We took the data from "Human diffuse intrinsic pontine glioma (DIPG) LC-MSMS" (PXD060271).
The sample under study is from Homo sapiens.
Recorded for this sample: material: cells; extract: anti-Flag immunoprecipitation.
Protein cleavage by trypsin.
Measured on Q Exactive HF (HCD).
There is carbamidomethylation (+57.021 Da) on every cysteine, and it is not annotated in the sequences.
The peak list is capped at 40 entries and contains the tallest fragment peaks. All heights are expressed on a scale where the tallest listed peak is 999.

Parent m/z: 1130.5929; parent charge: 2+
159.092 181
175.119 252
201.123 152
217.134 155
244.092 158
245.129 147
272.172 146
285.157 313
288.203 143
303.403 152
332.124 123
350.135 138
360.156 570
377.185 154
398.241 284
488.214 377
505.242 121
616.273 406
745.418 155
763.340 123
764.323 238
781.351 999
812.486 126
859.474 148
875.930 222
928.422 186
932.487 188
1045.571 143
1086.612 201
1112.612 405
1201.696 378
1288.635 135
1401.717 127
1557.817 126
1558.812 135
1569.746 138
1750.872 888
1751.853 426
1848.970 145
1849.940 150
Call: AIAGVSGFGYDHLILNVEWAK
Chance of being right: 50%
Interpreted peaks:
159.092 181 immonium W
175.119 252 ?
201.123 152 y2-NH3+
217.134 155 ?
244.092 158 ?
245.129 147 ?
272.172 146 ?
285.157 313 ?
288.203 143 ?
303.403 152 ?
332.124 123 ?
350.135 138 ?
360.156 570 ?
377.185 154 ?
398.241 284 ?
488.214 377 ?
505.242 121 ?
616.273 406 ?
745.418 155 ?
763.340 123 ?
764.323 238 ?
781.351 999 ?
812.486 126 ?
859.474 148 y7+
875.930 222 ?
928.422 186 ?
932.487 188 ?
1045.571 143 ?
1086.612 201 ?
1112.612 405 ?
1201.696 378 ?
1288.635 135 b13+
1401.717 127 b14+
1557.817 126 y13+
1558.812 135 y13+ M+1
1569.746 138 ?
1750.872 888 ?
1751.853 426 ?
1848.970 145 ?
1849.940 150 ?